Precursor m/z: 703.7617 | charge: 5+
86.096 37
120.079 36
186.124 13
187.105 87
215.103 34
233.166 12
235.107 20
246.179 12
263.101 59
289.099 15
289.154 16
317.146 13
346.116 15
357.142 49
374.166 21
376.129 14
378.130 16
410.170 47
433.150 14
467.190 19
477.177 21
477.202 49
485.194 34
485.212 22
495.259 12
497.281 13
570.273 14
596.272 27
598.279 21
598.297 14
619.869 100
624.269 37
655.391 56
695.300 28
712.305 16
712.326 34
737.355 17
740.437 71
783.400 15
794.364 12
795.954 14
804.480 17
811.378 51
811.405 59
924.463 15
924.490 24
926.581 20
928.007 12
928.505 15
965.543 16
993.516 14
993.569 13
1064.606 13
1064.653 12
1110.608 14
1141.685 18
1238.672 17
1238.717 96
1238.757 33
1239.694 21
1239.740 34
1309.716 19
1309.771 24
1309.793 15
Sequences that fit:
1. DVFDFIPGSDQLNVISC[+57.0215]QGLAPSQGRPGLSLVK (confidence 0.90)
Chemical formula: C155H248N42O49S
Calculated monoisotopic mass: 3513.7926 Da
Precursor error: -5.8 ppm
Share of listed intensity explained: 50%
Bond coverage: 12 of 32
Protein's organism: Homo sapiens
Order not fixed by the main ion series: D1-V2, F3-D4, P7-I15, S16-C17, G19-L20, S23-Q24, G25-L31, V32-K33
Fragment matches:
86.096 37 imm. L/I
120.079 36 imm. F
186.124 13 ?
187.105 87 a2
215.103 34 b2
233.166 12 ?
235.107 20 ?
246.179 12 y2
263.101 59 ?
289.099 15 internal-C[+57.0215]Q
289.154 16 ?
317.146 13 ?
346.116 15 ?
357.142 49 internal-PGSD
374.166 21 ?
376.129 14 internal-SC[+57.0215]Q
378.130 16 ?
410.170 47 ?
433.150 14 internal-SC[+57.0215]QG
467.190 19 ?
477.177 21 ?
477.202 49 b4
485.194 34 ?
485.212 22 ?
495.259 12 ?
497.281 13 ?
570.273 14 ?
596.272 27 a5
598.279 21 ?
598.297 14 ?
619.869 100 y12^2
624.269 37 b5
655.391 56 y13^2
695.300 28 ?
712.305 16 ?
712.326 34 ?
737.355 17 b6
740.437 71 y15^2
783.400 15 ?
794.364 12 ?
795.954 14 y16-NH3^2
804.480 17 y16^2
811.378 51 ?
811.405 59 ?
924.463 15 ?
924.490 24 ?
926.581 20 y9
928.007 12 y18^2
928.505 15 y18^2 isotope
965.543 16 ?
993.516 14 ?
993.569 13 ?
1064.606 13 ?
1064.653 12 ?
1110.608 14 ?
1141.685 18 y11
1238.672 17 ?
1238.717 96 y12
1238.757 33 ?
1239.694 21 ?
1239.740 34 ?
1309.716 19 ?
1309.771 24 y13
1309.793 15 ?

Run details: Organism: Homo sapiens. Peptides were produced with trypsin as the protease. Data were collected on TripleTOF 5600.